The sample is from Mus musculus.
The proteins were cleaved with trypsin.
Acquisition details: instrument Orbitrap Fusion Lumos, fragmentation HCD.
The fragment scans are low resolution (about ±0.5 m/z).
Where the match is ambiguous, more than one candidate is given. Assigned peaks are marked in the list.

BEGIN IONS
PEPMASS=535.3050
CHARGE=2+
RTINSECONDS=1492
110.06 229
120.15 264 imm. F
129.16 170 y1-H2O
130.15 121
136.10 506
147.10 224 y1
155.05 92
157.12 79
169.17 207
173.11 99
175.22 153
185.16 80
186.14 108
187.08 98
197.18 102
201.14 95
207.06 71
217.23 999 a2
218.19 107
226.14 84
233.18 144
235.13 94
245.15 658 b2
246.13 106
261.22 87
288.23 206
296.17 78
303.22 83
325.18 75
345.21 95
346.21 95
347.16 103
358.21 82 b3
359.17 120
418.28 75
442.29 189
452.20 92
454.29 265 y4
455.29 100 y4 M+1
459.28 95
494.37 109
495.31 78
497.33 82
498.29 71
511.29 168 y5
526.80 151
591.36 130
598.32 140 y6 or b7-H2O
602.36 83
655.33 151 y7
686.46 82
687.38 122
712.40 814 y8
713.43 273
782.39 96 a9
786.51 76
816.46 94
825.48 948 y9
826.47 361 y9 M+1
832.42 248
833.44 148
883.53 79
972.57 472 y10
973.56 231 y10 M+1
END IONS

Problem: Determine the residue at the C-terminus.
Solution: Lysine, i.e. K.

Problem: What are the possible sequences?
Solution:
1) PFLGGSGPPIK: very high